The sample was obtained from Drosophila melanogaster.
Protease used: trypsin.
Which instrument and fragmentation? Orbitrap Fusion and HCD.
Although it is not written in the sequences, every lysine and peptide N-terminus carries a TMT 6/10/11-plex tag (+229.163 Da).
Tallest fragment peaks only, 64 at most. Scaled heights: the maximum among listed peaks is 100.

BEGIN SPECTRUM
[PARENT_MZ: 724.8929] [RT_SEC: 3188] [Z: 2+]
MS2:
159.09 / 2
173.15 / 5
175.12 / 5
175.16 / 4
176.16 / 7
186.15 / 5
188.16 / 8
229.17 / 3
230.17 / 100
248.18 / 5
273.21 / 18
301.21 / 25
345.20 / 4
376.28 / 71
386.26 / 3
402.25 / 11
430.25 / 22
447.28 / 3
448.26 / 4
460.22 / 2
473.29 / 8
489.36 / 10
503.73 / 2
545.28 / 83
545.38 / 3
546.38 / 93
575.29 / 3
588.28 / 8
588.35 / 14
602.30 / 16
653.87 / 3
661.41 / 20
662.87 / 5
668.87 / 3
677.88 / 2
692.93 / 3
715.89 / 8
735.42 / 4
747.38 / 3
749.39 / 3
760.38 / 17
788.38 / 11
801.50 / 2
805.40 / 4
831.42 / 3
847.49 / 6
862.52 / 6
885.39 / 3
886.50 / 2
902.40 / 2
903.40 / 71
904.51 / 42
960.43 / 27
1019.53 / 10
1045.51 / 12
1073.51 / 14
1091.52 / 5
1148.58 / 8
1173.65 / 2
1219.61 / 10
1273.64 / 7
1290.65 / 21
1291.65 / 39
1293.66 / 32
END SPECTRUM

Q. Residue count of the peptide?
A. Residue count: 9.

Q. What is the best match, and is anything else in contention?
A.
1. AEDGWDGIK, confident

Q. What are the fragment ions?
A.
| m/z | ion |
|---|---|
| 159.09 | immonium W |
| 230.17 | cleaved tag |
| 273.21 | a1 |
| 301.21 | b1 |
| 376.28 | y1 |
| 402.25 | a2 |
| 430.25 | b2 |
| 489.36 | y2 |
| 545.28 | b3 |
| 546.38 | y3 |
| 602.30 | b4 |
| 661.41 | y4 |
| 715.89 | precursor-H2O 2+ |
| 760.38 | a5 |
| 788.38 | b5 |
| 847.49 | y5 |
| 885.39 | b6-H2O |
| 886.50 | y6-H2O |
| 903.40 | b6 |
| 904.51 | y6 |
| 960.43 | b7 |
| 1019.53 | y7 |
| 1045.51 | a8 |
| 1073.51 | b8 |
| 1148.58 | y8 |

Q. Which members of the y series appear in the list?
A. y1, y2, y3, y4, y5, y6, y7 and y8.

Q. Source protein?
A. RE37651p (Rab39, Q8SYS5), residues 186 to 194 (not unique: other genes encoding it, 1).